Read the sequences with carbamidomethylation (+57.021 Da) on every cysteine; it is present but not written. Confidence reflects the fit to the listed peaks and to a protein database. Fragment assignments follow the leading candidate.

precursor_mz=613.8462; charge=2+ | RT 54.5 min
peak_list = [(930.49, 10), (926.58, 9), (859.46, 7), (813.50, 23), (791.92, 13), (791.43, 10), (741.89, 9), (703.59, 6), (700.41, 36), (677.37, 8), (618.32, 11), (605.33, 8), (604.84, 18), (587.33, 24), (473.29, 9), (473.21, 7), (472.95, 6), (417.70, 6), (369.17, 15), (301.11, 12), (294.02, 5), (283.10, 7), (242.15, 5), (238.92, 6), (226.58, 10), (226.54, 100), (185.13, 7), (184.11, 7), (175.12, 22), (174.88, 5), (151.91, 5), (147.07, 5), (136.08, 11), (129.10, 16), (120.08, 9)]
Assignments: {"175.12": "y1", "283.10": "b3-H2O", "301.11": "b3", "473.29": "y4", "587.33": "y5", "604.84": "p-H2O²⁺", "605.33": "p-NH3²⁺", "700.41": "y6", "813.50": "y7", "926.58": "y8"}
Sequence: QGDILLNAVQR
Probability correct: 99%
PTMs: none
Calculated mass: 1225.6779 Da
Mass error: -0.0 ppm
Intensity explained: 36%
Order taken from the database: Q1-D3, A8-Q10

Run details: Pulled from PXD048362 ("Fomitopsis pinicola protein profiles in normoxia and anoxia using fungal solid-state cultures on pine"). The sample was obtained from Fomitopsis pinicola. The proteins were cleaved with trypsin. Spectrometer: Orbitrap Exploris 480.